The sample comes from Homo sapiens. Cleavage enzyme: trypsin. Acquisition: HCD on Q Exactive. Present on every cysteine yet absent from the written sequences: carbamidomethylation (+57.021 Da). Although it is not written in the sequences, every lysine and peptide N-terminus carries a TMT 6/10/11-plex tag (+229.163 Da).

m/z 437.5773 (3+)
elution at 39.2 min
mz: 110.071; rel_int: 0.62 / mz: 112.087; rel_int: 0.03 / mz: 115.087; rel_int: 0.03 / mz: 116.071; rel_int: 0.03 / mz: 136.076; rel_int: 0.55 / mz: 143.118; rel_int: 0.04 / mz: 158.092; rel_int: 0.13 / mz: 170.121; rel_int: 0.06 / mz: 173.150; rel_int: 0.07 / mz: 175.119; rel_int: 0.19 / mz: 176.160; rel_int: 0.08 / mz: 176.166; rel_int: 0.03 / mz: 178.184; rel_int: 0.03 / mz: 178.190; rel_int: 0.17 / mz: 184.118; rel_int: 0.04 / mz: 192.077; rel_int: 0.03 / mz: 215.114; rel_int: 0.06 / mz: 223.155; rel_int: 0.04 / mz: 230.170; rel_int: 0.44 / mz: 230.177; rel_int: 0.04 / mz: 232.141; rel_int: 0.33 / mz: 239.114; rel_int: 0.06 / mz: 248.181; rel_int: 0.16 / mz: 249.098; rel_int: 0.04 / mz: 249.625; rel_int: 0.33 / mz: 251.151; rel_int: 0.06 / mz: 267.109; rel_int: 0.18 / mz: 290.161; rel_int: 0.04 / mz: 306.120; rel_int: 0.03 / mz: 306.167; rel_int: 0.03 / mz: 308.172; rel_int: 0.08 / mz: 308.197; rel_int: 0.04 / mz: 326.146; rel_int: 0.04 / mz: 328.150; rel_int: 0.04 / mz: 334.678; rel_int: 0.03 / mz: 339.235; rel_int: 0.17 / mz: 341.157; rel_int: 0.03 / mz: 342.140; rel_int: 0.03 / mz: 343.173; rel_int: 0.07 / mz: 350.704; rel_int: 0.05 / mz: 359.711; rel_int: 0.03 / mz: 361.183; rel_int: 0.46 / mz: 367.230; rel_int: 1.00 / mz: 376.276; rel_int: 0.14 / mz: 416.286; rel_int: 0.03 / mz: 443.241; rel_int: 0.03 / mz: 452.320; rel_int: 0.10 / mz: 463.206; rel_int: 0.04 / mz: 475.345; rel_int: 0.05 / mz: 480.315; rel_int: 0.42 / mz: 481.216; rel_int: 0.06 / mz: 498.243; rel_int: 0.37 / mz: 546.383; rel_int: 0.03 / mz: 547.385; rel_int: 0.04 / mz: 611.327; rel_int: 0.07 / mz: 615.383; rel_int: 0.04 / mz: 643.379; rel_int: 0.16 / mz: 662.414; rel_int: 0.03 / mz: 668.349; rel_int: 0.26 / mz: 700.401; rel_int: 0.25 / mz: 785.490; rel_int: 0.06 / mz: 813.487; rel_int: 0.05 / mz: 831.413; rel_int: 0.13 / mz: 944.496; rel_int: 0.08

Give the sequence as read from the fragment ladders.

The precursor m/z of 437.5773 at charge 3+ translates to a neutral mass of 1309.710 Da.

y series, C-terminal end first, starting from the mass of water plus a proton (19.018):
y1 175.119: +156.101 = R
y2 232.141: +57.022 = G
y3 361.183: +129.042 = E
y4 498.243: +137.060 = H
y5 611.327: +113.084 = L/I
y6 668.349: +57.022 = G
y7 831.413: +163.064 = Y
y8 944.496: +113.083 = L/I
Intact peptide (MH+) less the final y ion: 366.22 = H with the terminal +229.16

b ladder as read from the N-terminus, with a proton (1.007) as the base:
b1 367.230: +366.223 = H with the terminal +229.16
b2 480.315: +113.085 = L/I
b3 643.379: +163.064 = Y
b4 700.401: +57.022 = G
b5 813.487: +113.086 = L/I

Peptide match HLYGLHEGR; calc. mass 1309.709 Da. The mass differences alone cannot distinguish L from I.

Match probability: 99%
Identified fragments:
110.071: imm H
112.087: imm R-17
136.076: imm Y
158.092: y1-17
175.119: y1
184.118: b1(2+)
215.114: y2-17
223.155: int LH-28
230.170: whole tag
232.141: y2
239.114: int HE-28
249.098: int HE-18
249.625: y4(2+)
251.151: int LH
267.109: int HE
306.167: y5(2+)
308.172: int GLH
334.678: y6(2+)
339.235: a1
343.173: y3-18
350.704: b4(2+)
361.183: y3
367.230: b1
452.320: a2
480.315: b2
481.216: y4-17
498.243: y4
611.327: y5
615.383: a3
643.379: b3
668.349: y6
700.401: b4
785.490: a5
813.487: b5
831.413: y7
944.496: y8